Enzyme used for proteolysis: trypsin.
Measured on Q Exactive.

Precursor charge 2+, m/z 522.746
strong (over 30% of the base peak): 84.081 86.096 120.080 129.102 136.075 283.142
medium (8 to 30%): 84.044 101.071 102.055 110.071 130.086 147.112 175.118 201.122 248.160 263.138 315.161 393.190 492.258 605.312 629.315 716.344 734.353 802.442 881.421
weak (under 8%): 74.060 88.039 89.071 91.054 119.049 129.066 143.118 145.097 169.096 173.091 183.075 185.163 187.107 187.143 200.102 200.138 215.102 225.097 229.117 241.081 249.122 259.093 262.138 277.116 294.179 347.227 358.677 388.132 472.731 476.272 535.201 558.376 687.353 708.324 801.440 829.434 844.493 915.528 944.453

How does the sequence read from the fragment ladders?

The neutral mass of the precursor (m/z 522.746, 2+) is 1043.477 Da.

y series (read from the C-terminus; start 19.018, water plus a proton):
y1 147.112: +128.094 = K
y2 248.160: +101.048 = T
y3 347.227: +99.067 = V
y4 476.272: +129.045 = E
y5 605.312: +129.040 = E
y6 734.353: +129.041 = E
y7 881.421: +147.068 = F
Difference between MH+ and the last y ion: 163.06 = Y

Match = YFEEEVTK, mass (calc.) = 1043.481 Da.

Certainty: almost certain, 99%
Assigned peaks:
immonium T 74.060
immonium E-18 84.044
immonium K-17 84.081
immonium E 102.055
immonium F 120.080
y1-18 129.102
y1-17 130.086
immonium Y 136.075
y1 147.112
y2 248.160
a2 283.142
y3 347.227
y6-18(2+) 358.677
internal-EEE 388.132
y4 476.272
internal-FEEE 535.201
y5 605.312
y6-18 716.344
y6 734.353
y7 881.421
Likely co-fragmented peptide: VDLSHVSMR (2+), giving y1 175.118, b2 215.102, y3 393.190, y4 492.258, y5 629.315, y7 829.434, y8 944.453